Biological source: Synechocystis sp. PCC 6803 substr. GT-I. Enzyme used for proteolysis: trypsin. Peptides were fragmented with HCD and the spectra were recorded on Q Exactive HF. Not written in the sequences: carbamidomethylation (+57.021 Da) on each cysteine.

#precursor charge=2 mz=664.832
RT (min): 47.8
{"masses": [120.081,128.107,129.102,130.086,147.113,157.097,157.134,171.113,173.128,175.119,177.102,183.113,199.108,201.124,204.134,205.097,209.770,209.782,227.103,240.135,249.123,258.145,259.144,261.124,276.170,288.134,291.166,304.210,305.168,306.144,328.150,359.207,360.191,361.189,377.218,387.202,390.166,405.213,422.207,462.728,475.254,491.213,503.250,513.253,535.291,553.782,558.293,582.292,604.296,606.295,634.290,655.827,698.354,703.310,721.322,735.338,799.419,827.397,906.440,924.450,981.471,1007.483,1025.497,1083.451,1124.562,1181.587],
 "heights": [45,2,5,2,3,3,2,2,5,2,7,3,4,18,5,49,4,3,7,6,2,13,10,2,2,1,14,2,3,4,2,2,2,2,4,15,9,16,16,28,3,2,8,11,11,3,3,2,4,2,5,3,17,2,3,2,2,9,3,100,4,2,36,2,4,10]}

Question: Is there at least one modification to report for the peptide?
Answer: Nope.

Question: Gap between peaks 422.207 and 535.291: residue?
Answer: The gap equals 113.084 and corresponds to leucine or isoleucine (L/I), which has a residue mass of 113.084.

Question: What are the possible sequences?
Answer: FGVTPEYLMSGK (99%)

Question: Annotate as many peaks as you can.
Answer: 924.450 -> y8 | 205.097 -> b2 | 120.081 -> immonium F | 1025.497 -> y9 | 462.728 -> y8^2 | 201.124 -> internal VT | 698.354 -> y6 | 405.213 -> b4 | 422.207 -> y4 | 387.202 -> b4-H2O | 291.166 -> y3 | 258.145 -> internal GVT | 513.253 -> y9^2 | 535.291 -> y5 | 1181.587 -> y11 | 390.166 -> internal PEY | 827.397 -> y7 | 503.250 -> internal PEYL | 227.103 -> internal PE | 177.102 -> a2 | 240.135 -> internal GVT-H2O | 173.128 -> internal VT-CO | 129.102 -> y1-H2O | 634.290 -> internal PEYLM | 204.134 -> y2 | 199.108 -> internal TP | 1124.562 -> y10 | 377.218 -> a4 | 183.113 -> internal VT-H2O | 655.827 -> parent-H2O^2 | 906.440 -> y8-H2O | 553.782 -> y10-H2O^2 | 721.322 -> internal PEYLMS | 147.113 -> y1 | 157.097 -> internal GV | 491.213 -> internal TPEY | 276.170 -> a3 | 1007.483 -> y9-H2O | 130.086 -> y1-NH3 | 171.113 -> internal TP-CO | 582.292 -> y11-H2O^2 | 328.150 -> internal TPE

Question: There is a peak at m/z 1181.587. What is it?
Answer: Identity of m/z 1181.587: y11 - the last 11 residues (GVTPEYLMSGK), charge 1+.

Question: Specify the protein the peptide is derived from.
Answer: Ferredoxin-dependent glutamate synthase 2 (gltS, P55038), residues 986 to 997.

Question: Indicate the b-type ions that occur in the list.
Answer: b2 and b4.

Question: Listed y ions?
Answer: y1, y2, y3, y4, y5, y6, y7, y8, y9, y10 and y11.